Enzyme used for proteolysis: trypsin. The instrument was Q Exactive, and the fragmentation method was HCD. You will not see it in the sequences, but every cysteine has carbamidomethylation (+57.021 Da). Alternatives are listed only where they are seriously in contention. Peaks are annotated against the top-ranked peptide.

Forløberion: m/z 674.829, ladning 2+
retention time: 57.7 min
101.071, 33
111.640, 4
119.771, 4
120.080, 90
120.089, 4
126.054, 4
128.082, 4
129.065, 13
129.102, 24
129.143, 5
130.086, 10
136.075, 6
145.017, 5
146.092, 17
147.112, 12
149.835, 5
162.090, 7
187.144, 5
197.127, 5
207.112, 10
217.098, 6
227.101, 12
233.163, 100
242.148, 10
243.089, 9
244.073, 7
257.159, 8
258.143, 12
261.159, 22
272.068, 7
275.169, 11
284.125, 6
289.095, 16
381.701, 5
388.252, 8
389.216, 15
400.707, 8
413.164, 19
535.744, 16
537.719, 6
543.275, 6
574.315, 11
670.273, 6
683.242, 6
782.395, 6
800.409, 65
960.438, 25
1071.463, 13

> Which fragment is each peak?
147.112: y1, 275.169: y2, 388.252: y3, 574.315: y5, 800.409: y7, 400.707: y7(2+), 960.438: y8, 261.159: b2, 389.216: b3, 129.102: y1-H2O, 130.086: y1-NH3, 257.159: y2-H2O, 258.143: y2-NH3, 782.395: y7-H2O, 1071.463: y9-NH3, 535.744: y9-H2O(2+), 233.163: a2, 227.101: internal PE, 242.148: internal IQ, 289.095: internal QC, 413.164: internal PEGE, 101.071: immonium Q, 120.080: immonium F

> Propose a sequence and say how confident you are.
FIQCPEGELQK [very high]

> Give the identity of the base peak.
m/z 233.163, ion a2, the first 2 residues (FI), charge 1+, minus CO.